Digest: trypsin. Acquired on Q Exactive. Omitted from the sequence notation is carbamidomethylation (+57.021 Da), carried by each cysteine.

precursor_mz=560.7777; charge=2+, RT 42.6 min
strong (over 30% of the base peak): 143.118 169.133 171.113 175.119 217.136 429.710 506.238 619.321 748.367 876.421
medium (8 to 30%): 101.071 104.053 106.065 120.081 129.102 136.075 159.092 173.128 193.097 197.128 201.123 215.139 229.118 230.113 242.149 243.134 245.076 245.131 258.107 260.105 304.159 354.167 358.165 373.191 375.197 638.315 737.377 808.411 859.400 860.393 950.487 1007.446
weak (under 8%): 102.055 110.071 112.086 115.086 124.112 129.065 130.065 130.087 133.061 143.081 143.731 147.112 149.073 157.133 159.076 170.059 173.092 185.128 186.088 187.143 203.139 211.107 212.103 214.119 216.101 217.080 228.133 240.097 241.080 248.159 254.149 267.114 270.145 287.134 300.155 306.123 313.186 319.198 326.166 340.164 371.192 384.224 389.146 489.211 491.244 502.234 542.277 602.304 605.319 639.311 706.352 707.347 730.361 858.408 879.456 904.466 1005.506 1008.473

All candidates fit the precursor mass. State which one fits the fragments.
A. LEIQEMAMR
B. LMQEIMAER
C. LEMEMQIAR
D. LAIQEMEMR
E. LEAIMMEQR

LMQEIMAER, option B. Matched b and y ions by option: 3 for A, 10 for B, 3 for C, 3 for D and 3 for E.

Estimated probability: 99%
Peak identities:
175.119 y1
304.159 y2
375.197 y3
506.238 y4
619.321 y5
748.367 y6
876.421 y7
245.131 b2
373.191 b3
502.234 b4
287.134 y2-NH3
489.211 y4-NH3
730.361 y6-H2O
858.408 y7-H2O
859.400 y7-NH3
429.710 y7-H2O++
217.136 a2
215.139 int. EI-CO
230.113 int. QE-CO
240.097 int. QE-H2O
243.134 int. EI
258.107 int. QE
260.105 int. MQ
371.192 int. QEI
389.146 int. MQE
101.071 Q immonium
102.055 E immonium
104.053 M immonium
112.086 R-NH3 immonium
Looks chimeric with: AVAAAVFGDATK, charge 2, m/z 560.80; its peaks: y1 147.112, b2 171.113, b3 242.149, y2 248.159, b4 313.186, y3 319.198, b5 384.224, y5 491.244, y6 638.315, y7 737.377, y9 879.456, y10 950.487